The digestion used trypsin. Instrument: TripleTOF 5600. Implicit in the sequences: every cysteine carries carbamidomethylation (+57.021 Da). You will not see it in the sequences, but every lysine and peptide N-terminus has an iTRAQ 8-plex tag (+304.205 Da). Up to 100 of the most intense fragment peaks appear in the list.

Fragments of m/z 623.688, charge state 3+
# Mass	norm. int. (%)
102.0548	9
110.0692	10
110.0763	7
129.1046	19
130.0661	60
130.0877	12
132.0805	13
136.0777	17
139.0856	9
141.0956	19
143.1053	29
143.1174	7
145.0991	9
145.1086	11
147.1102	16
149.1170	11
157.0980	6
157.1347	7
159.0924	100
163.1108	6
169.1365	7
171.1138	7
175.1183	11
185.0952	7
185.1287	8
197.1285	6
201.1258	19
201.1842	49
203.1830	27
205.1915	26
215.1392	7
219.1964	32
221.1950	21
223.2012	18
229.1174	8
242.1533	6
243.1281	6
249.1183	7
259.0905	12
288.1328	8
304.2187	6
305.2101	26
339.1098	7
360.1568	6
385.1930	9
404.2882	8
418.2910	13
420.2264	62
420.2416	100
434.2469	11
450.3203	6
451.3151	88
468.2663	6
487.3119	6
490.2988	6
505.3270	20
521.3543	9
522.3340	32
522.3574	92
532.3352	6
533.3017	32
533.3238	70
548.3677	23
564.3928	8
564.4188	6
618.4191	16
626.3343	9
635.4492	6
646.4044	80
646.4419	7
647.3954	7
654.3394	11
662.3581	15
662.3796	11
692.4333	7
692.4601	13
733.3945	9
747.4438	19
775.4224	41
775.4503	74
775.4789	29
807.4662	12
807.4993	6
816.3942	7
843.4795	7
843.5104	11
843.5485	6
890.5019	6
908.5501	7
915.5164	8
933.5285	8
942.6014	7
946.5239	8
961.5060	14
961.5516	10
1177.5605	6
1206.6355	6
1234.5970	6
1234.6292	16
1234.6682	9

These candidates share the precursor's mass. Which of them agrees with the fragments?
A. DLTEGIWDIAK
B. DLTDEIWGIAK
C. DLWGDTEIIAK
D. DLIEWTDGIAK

D - DLIEWTDGIAK.

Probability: 0.99
Labelled peaks: 102.05 is imm(E), 159.09 is imm(W), 420.24 is b1, 451.32 is y1, 505.33 is a2, 522.36 is y2, 533.32 is b2, 618.42 is a3, 635.45 is y3, 646.40 is b3, 692.46 is y4, 775.45 is b4, 807.50 is y5, 908.55 is y6, 1206.64 is y8-NH3, 1234.63 is b8